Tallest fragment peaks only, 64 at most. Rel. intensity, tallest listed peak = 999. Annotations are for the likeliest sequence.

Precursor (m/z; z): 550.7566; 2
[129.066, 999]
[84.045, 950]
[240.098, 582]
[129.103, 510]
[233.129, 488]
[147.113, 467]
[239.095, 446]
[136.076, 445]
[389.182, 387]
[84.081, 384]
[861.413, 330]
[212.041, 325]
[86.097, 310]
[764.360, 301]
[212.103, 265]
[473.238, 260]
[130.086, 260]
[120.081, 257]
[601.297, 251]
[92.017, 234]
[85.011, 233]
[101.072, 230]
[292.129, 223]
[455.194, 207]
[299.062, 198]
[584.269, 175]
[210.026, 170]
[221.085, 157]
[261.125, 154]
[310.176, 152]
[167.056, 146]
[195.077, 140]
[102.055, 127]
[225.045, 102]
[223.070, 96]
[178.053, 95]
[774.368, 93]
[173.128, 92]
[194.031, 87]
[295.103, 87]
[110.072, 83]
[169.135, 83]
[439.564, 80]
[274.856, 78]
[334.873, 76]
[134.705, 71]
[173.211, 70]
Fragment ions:
a1	84.045
imm K-NH3	84.081
imm Q	101.072
y1-H2O	129.103
y1-NH3	130.086
imm Y	136.076
y1	147.113
a2	212.103
b2-NH3	223.070
b2	240.098
y2	310.176
internal QPY	389.182
internal YQY	455.194
y3	473.238
y4-NH3	584.269
y4	601.297
y5	764.360
y6	861.413
Rank 1: (-17.03)-QQPYQYYK, probability 99%
Molecular formula: C53H69N11O15 | Calculated mass: 1099.4975 Da | Precursor mass error: +1.1 ppm | Backbone bonds with an ion: 6 of 7 | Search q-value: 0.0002 | Observed mass: 1099.499 Da

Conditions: Organisms in this study: Leishmania tarentolae and Trypanosoma cruzi cruzi. Protein cleavage by trypsin. Mass spectrometer used: Q Exactive.